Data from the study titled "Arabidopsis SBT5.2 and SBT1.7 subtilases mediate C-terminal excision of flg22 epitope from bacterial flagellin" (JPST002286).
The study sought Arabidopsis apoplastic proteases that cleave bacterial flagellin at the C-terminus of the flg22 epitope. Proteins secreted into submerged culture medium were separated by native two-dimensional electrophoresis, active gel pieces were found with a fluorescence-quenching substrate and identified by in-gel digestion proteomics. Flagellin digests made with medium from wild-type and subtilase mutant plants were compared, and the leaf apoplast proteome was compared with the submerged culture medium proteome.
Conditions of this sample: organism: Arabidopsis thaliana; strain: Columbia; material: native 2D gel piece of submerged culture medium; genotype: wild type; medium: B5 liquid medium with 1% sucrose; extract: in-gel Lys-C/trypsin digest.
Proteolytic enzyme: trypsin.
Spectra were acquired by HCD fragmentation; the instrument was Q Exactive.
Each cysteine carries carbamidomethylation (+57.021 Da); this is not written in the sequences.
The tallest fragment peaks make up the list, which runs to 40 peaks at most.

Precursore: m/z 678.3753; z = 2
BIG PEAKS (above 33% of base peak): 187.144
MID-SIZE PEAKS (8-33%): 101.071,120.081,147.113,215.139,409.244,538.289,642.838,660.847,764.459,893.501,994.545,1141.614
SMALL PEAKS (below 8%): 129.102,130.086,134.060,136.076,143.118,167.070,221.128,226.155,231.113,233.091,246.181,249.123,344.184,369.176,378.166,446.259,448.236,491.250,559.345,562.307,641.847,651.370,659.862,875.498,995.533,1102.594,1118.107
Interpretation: TLFTELLEYVK 99%
PTMs: none | Molecular formula: C65H102N12O19 | Calculated mass: 1354.7384 Da | Mass error: -1.7 ppm | Explained intensity: 77% | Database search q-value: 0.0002
Annotation:
| m/z | ion |
|---|---|
| 187.144 | a2 |
| 215.139 | b2 |
| 120.081 | Imm-F |
| 1141.614 | y9 |
| 994.545 | y8 |
| 538.289 | y4 |
| 893.501 | y7 |
| 147.113 | y1 |
| 764.459 | y6 |
| 409.244 | y3 |
| 651.370 | y5 |
| 221.128 | internal FT-28 |
| 136.076 | Imm-Y |
| 130.086 | y1-17 |
| 246.181 | y2 |
| 129.102 | y1-18 |
| 344.184 | internal TEL |
| 231.113 | internal FT-18 |
| 249.123 | internal FT |
| 562.307 | y9-18^2 |
| 378.166 | internal FTE |
| 491.250 | internal LFTE |